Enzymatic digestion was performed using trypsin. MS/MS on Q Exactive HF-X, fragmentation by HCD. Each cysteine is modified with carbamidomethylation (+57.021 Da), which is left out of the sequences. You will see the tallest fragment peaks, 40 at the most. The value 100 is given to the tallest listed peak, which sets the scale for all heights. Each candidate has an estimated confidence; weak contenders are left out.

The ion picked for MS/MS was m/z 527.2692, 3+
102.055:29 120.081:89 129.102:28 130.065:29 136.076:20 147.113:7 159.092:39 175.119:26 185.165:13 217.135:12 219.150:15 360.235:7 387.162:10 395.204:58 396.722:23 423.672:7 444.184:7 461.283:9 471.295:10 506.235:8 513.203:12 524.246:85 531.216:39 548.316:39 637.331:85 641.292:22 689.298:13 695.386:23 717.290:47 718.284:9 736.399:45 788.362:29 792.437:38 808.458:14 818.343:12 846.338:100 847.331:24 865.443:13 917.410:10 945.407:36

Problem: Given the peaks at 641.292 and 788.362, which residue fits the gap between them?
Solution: The two peaks differ by 147.070; this matches phenylalanine (F), residue mass 147.068.

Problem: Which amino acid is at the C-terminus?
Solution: R (arginine).

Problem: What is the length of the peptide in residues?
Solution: 13 residues.

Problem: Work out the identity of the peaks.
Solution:
120.081 → F immonium
136.076 → Y immonium
175.119 → y1
360.235 → y3
396.722 → y7 2+
461.283 → y4
548.316 → y5
641.292 → b5
695.386 → y6
788.362 → b6
792.437 → y7

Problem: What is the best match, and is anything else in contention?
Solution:
- KSDYFFPFSTGKR, 99%
Likely interfering peptide: RDDGSWEVIEGYR (3+), giving b3 387.162, y3 395.204, b4 444.184, y4 524.246, b5 531.216, y5 637.331, y6 736.399, b7 846.338, y7 865.443, b8 945.407